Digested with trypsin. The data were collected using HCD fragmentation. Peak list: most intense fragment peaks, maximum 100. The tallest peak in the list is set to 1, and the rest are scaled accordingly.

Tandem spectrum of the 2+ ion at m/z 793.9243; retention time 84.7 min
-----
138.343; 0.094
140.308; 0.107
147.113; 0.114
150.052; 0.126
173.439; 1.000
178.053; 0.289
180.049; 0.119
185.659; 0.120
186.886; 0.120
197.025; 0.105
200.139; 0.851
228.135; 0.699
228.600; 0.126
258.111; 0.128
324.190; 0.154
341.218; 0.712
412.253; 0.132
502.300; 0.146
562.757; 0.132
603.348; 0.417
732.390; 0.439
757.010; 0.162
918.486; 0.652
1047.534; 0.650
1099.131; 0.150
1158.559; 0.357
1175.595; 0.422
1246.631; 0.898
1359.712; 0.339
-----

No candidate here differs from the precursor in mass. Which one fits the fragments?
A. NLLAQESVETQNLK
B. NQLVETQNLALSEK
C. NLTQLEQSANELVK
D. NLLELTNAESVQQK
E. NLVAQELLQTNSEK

Selected: A, NLLAQESVETQNLK. Totals of matched b and y ions: 12 for A, 1 for B, 3 for C, 6 for D and 3 for E.

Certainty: 99%
Peak identities: {"y_1 +K": 147.113, "y_4 +QNL": 502.300, "y_5 +T": 603.348, "y_6 +E": 732.390, "y_8 +SV": 918.486, "y_9 +E": 1047.534, "y_10 +Q": 1175.595, "y_11 +A": 1246.631, "y_12 +L": 1359.712, "b_2 +NL": 228.135, "b_3 +L": 341.218, "b_4 +A": 412.253, "y_10-NH3": 1158.559, "b_3-NH3": 324.190, "a_2": 200.139, "internal-QE": 258.111}